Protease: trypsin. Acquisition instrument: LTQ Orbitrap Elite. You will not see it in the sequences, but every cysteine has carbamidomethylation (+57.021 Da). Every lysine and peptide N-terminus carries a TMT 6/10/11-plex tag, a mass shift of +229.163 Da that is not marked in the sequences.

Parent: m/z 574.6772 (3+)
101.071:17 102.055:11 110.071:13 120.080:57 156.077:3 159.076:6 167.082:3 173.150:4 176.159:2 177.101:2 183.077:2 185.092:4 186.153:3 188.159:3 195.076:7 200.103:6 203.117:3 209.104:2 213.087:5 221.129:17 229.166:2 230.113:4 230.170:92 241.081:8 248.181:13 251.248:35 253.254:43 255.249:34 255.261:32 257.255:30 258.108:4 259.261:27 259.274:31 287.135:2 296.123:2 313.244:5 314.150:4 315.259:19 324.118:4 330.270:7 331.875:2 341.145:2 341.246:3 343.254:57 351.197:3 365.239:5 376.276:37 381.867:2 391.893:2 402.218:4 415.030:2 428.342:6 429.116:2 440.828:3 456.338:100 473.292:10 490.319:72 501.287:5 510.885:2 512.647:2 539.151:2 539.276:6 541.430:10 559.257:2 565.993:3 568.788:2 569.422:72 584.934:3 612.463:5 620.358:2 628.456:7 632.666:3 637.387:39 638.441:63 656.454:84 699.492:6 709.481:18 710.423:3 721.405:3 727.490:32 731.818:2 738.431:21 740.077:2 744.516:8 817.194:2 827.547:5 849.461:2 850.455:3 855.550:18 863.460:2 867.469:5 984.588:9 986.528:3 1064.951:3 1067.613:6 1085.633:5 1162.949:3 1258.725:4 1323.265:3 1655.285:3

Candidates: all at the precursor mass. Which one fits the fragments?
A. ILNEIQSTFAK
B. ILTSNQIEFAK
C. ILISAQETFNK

Which one? C, ILISAQETFNK.

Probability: 0.99
Peak annotations: imm(Q) 101.071, imm(E) 102.055, imm(F) 120.080, internal-SA 159.076, internal-AQ 200.103, internal-QE-CO 230.113, intact tag 230.170, internal-QE 258.108, internal-SAQ 287.135, a1 315.259, b1 343.254, y1 376.276, a2 428.342, b2 456.338, y2-NH3 473.292, y2 490.319, a3 541.430, y8-NH3 2+ 568.788, b3 569.422, y3-NH3 620.358, a4 628.456, y3 637.387, b4-H2O 638.441, b4 656.454, a5 699.492, b5-H2O 709.481, y4-NH3 721.405, b5 727.490, y4 738.431, y5-H2O 849.461, y5-NH3 850.455, b6 855.550, y5 867.469, b7 984.588, b8 1085.633